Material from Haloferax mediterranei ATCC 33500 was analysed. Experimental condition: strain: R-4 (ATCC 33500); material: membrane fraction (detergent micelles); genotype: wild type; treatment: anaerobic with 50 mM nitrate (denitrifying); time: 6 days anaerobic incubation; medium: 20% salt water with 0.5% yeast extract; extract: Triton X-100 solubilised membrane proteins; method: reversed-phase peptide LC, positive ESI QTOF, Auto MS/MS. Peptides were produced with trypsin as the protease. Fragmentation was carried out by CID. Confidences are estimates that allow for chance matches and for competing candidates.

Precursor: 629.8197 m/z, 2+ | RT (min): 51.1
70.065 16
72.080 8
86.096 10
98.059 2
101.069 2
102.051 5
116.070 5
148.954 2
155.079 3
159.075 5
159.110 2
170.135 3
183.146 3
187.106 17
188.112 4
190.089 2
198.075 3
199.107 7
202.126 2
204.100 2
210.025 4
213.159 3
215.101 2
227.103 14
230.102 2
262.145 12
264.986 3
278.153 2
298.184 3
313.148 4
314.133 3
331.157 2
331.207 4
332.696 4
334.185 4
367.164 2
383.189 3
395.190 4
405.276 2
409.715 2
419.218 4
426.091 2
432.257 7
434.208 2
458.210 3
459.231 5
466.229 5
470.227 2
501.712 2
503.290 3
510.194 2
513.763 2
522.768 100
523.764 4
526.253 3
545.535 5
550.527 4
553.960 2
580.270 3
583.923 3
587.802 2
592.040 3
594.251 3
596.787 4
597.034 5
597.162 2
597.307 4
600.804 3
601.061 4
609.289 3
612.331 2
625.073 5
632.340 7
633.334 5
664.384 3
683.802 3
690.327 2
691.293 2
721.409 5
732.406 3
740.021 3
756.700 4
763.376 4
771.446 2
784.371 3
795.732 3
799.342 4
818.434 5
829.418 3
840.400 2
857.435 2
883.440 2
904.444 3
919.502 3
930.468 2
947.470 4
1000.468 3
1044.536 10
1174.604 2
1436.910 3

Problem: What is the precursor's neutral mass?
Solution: Taking the proton mass 1.00728 off the m/z and then multiplying by 2 gives 1257.625 Da.

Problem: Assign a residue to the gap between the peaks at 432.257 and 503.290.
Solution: Gap 71.033: alanine (A), residue mass 71.037.

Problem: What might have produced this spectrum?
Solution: DVPESVEAAVSR (confidence 99%)

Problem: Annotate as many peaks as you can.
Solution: 70.065 is immonium P, 72.080 is immonium V, 187.106 is a2, 188.112 is a2 isotope, 215.101 is b2, 314.133 is int PES, 409.715 is y8++, 432.257 is y4, 503.290 is y5, 513.763 is y10-H2O++, 522.768 is y10++, 609.289 is b6-H2O, 632.340 is y6, 818.434 is y8, 930.468 is y9-NH3, 947.470 is y9, 1044.536 is y10
Further peaks fit a co-eluting peptide: LPSTGDSVVVEHTSANPTGPVHVGR/4 at m/z 629.08, with 331.207 is y3, 664.384 is y6, 721.409 is y7, 919.502 is y9